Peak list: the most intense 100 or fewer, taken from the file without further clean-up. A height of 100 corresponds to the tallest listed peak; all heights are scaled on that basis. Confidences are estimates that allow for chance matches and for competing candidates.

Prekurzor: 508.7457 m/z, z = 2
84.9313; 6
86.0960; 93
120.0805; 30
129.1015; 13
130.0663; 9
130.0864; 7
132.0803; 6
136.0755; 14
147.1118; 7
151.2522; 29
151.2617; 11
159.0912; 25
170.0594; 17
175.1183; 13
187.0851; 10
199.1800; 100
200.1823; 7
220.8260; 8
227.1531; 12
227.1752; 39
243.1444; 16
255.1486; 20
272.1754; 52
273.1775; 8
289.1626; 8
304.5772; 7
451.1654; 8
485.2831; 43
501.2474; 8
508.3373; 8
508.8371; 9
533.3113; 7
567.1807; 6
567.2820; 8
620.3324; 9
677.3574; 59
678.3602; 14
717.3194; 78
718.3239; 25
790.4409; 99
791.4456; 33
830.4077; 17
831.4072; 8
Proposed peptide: WISEYYR
Posterior probability: 95%
Modifications: none
Elemental formula: C49H65N11O13
Monoisotopic mass: 1015.4763 Da
Intensity explained: 34%
Bond coverage: 4 of 6
Order taken from the database: S3-E4
Ion assignments:
86.10 immonium L/I
136.08 immonium Y
159.09 immonium W
175.12 y1
272.18 a2
273.18 a2 iso1
501.25 y3
717.32 y5
718.32 y5 iso1
830.41 y6
831.41 y6 iso1

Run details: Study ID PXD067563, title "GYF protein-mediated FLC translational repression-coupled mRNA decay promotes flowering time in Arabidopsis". The sample is from Arabidopsis thaliana. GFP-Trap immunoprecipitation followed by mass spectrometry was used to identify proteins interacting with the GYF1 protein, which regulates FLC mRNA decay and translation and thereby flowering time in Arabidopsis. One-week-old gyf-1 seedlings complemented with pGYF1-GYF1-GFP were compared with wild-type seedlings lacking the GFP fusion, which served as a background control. Sample details: material: seedlings; time: 1 week old; genotype: wild type; treatment: GFP-Trap pull-down; extract: GFP-Trap immunoprecipitate, on-bead digest. Enzyme: trypsin. Spectra from Orbitrap Eclipse, fragmentation method HCD.